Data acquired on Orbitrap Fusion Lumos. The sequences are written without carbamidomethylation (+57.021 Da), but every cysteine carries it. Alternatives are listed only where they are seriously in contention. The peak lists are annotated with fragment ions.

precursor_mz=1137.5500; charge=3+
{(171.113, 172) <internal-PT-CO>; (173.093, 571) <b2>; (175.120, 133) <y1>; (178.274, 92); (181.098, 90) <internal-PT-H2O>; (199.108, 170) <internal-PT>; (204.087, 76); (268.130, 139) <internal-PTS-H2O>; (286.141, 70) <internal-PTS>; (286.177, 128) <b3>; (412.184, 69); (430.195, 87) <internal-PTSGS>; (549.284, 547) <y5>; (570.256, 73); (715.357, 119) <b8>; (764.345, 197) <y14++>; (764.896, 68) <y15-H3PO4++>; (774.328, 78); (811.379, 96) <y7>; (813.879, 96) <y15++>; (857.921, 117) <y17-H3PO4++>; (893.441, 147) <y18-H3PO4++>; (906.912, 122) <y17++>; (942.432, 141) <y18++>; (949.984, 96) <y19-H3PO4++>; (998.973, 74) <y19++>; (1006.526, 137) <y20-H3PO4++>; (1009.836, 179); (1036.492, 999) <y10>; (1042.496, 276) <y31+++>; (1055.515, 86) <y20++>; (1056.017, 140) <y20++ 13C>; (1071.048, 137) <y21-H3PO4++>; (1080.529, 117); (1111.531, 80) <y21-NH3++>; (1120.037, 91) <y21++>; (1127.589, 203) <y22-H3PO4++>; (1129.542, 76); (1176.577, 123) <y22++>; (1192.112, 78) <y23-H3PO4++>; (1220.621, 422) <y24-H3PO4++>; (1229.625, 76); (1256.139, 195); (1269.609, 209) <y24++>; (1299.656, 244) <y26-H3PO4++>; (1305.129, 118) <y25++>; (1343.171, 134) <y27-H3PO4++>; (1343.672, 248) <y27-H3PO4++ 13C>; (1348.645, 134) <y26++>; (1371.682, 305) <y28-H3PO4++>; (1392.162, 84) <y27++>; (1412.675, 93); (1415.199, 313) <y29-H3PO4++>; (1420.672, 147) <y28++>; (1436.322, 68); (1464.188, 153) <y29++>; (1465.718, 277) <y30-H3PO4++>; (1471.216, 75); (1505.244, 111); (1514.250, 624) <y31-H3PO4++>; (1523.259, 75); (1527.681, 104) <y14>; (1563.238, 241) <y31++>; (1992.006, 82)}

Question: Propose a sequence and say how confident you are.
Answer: TALPTSGSSAGELELLAGEVPARS[Phospho]PGAFDMSGVR
P(correct): 99%
Other contenders: none close